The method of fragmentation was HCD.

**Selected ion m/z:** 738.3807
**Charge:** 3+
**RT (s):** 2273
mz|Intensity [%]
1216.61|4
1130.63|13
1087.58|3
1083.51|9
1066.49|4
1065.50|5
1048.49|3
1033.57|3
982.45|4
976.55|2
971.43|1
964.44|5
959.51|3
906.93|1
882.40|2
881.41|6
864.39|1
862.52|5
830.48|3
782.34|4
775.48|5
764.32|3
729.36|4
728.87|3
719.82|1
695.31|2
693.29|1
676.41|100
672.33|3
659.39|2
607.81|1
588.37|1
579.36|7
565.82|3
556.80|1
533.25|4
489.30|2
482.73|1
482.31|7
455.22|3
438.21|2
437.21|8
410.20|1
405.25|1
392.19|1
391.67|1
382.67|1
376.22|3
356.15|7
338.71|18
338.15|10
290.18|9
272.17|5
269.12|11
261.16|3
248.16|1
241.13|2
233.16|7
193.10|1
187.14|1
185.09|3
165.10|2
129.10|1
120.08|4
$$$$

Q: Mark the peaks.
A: {"272.17": "y(2)", "482.31": "y(4)", "579.36": "y(5)", "290.18": "y(5)^2+", "676.41": "y(6)", "338.71": "y(6)^2+", "775.48": "y(7)", "862.52": "y(8)", "976.55": "y(9)", "1033.57": "y(10)", "1130.63": "y(11)", "565.82": "y(11)^2+", "410.20": "b(5)", "695.31": "b(8)", "782.34": "b(9)", "881.41": "b(10)", "982.45": "b(11)", "1083.51": "b(12)", "659.39": "y(6)-17", "556.80": "y(11)-18^2+", "392.19": "b(5)-18", "764.32": "b(9)-18", "864.39": "b(10)-17", "964.44": "b(11)-18", "1065.50": "b(12)-18", "1066.49": "b(12)-17", "269.12": "internal PGN", "356.15": "internal PGNS", "405.25": "internal PPPL", "455.22": "internal PGNSV"}

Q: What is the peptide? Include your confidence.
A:
#1 PPAGSNGNSVTTPGNSVPPPLPR, 99%

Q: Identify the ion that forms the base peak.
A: mz=676.41; ion=y(6); description=the last 6 residues (PPPLPR), charge 1+

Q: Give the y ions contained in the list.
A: y2, y4, y5, y6, y7, y8, y9, y10 and y11.

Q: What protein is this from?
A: WD repeat-containing protein 20 (WDR20, Q8TBZ3), residues 409 to 431.

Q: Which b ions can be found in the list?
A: b5, b8, b9, b10, b11 and b12.